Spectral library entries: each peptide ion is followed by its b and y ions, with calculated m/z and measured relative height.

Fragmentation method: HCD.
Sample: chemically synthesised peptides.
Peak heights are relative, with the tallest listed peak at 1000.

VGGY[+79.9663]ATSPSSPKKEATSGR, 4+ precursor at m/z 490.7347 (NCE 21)
```text
157.097 , 80 "b(2)";
415.558 , 1000 "y(12)³⁺";
420.220 , 30 "y(4)";
444.569 , 140 "y(13)³⁺";
478.251 , 40 "y(14)³⁺";
487.275 , 180 "y(9)²⁺";
490.561 , 640 "b(14)³⁺";
530.791 , 90 "y(10)²⁺";
574.307 , 220 "y(11)²⁺";
582.940 , 40 "y(16)³⁺";
601.947 , 480 "y(17)³⁺";
620.954 , 920 "y(18)³⁺";
622.833 , 810 "y(12)²⁺";
629.233 , 90 "b(6)";
666.349 , 90 "y(13)²⁺";
716.265 , 150 "b(7)";
716.873 , 30 "y(14)²⁺";
752.392 , 30 "y(15)²⁺"
```

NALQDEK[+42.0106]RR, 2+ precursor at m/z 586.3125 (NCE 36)
```text
175.119 , 480 "y(1)";
186.087 , 860 "b(2)";
299.171 , 580 "b(3)";
315.688 , 1000 "y(4)²⁺";
373.201 , 150 "y(5)²⁺";
437.230 , 150 "y(6)²⁺";
493.773 , 260 "y(7)²⁺";
501.326 , 150 "y(3)";
529.291 , 270 "y(8)²⁺";
630.368 , 240 "y(4)";
745.395 , 70 "y(5)";
997.506 , 200 "b(8)"
```

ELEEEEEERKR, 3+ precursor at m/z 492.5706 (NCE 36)
```text
175.119 , 480 "y(1)";
230.161 , 110 "y(3)²⁺";
243.134 , 70 "b(2)";
294.682 , 250 "y(4)²⁺";
303.214 , 110 "y(2)";
359.204 , 260 "y(5)²⁺";
423.725 , 370 "y(6)²⁺";
459.315 , 60 "y(3)";
488.246 , 610 "y(7)²⁺";
552.768 , 830 "y(8)²⁺";
617.289 , 1000 "y(9)²⁺";
673.831 , 140 "y(10)²⁺"
```

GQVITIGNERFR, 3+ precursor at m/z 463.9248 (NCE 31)
```text
175.119 , 40 "y(1)";
186.087 , 500 "b(2)";
285.156 , 110 "b(3)";
322.187 , 10 "y(2)";
389.701 , 80 "y(6)²⁺";
446.243 , 130 "y(7)²⁺";
478.288 , 30 "y(3)";
496.767 , 660 "y(8)²⁺";
553.309 , 1000 "y(9)²⁺";
602.844 , 950 "y(10)²⁺";
778.395 , 20 "y(6)";
992.527 , 10 "y(8)"
```

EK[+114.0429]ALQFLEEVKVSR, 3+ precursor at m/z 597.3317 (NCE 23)
```text
175.119 , 30 "y(1)";
294.695 , 90 "y(5)²⁺";
359.216 , 40 "y(6)²⁺";
361.219 , 80 "y(3)";
372.188 , 160 "b(2)";
423.738 , 60 "y(7)²⁺";
443.225 , 50 "b(3)";
480.280 , 80 "y(8)²⁺";
489.314 , 90 "y(4)";
553.814 , 180 "y(9)²⁺";
588.383 , 70 "y(5)";
617.843 , 230 "y(10)²⁺";
674.385 , 340 "y(11)²⁺";
709.904 , 1000 "y(12)²⁺";
717.425 , 90 "y(6)";
831.436 , 30 "b(6)";
846.468 , 160 "y(7)";
959.552 , 40 "y(8)"
```

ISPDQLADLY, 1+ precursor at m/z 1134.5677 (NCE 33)
```text
201.123 , 170 "b(2)";
541.262 , 1000 "b(5)";
654.346 , 380 "b(6)";
725.383 , 380 "b(7)";
840.410 , 510 "b(8)";
934.452 , 330 "y(8)";
953.494 , 100 "b(9)"
```

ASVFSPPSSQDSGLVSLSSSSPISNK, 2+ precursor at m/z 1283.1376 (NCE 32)
```text
147.113 , 10 "y(1)";
258.145 , 40 "b(3)";
261.156 , 40 "y(2)";
348.188 , 130 "y(3)";
405.213 , 20 "b(4)";
492.245 , 20 "b(5)";
558.325 , 240 "y(5)";
589.298 , 10 "b(6)";
645.357 , 70 "y(6)";
732.389 , 50 "y(7)";
819.421 , 80 "y(8)";
906.453 , 160 "y(9)";
940.466 , 20 "y(19)²⁺";
988.992 , 40 "y(20)²⁺";
1019.537 , 80 "y(10)";
1037.519 , 1000 "y(21)²⁺";
1081.035 , 50 "y(22)²⁺";
1106.569 , 200 "y(11)";
1205.637 , 70 "y(12)";
1318.721 , 20 "y(13)";
1375.743 , 30 "y(14)";
1462.775 , 60 "y(15)";
1577.802 , 30 "y(16)";
1792.892 , 20 "y(18)";
1879.924 , 10 "y(19)";
1976.977 , 30 "y(20)"
```

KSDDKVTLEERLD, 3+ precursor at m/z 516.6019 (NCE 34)
```text
134.045 , 400 "y(1)";
216.134 , 20 "b(2)";
247.129 , 50 "y(2)";
331.161 , 60 "b(3)";
337.179 , 40 "b(6)²⁺";
387.703 , 80 "y(6)²⁺";
403.230 , 120 "y(3)";
438.227 , 30 "y(7)²⁺";
444.245 , 20 "b(8)²⁺";
446.188 , 240 "b(4)";
508.767 , 20 "b(9)²⁺";
532.273 , 460 "y(4)";
551.809 , 60 "y(9)²⁺";
574.283 , 310 "b(5)";
609.322 , 100 "y(10)²⁺";
661.315 , 890 "y(5)";
666.836 , 60 "y(11)²⁺";
673.352 , 70 "b(6)";
710.352 , 270 "y(12)²⁺";
774.399 , 620 "y(6)";
875.447 , 1000 "y(7)";
974.515 , 250 "y(8)"
```

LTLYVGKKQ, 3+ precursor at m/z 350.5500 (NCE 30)
```text
147.076 , 165 "y(1)";
215.139 , 769 "b(2)";
275.171 , 583 "y(2)";
280.182 , 99 "y(5)²⁺";
361.713 , 417 "y(6)²⁺";
403.266 , 154 "y(3)";
418.255 , 154 "y(7)²⁺";
460.288 , 1000 "y(4)";
468.779 , 55 "y(8)²⁺";
559.356 , 890 "y(5)";
722.420 , 923 "y(6)";
835.504 , 33 "y(7)"
```

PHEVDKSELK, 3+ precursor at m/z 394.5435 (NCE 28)
```text
147.113 , 1000 "y(1)";
235.119 , 820 "b(2)";
260.197 , 590 "y(2)";
302.687 , 290 "y(5)²⁺";
360.200 , 290 "y(6)²⁺";
364.162 , 420 "b(3)";
476.271 , 940 "y(4)";
518.259 , 160 "b(9)²⁺";
542.785 , 950 "y(9)²⁺";
578.257 , 280 "b(5)";
604.366 , 300 "y(5)";
719.393 , 320 "y(6)";
818.462 , 170 "y(7)"
```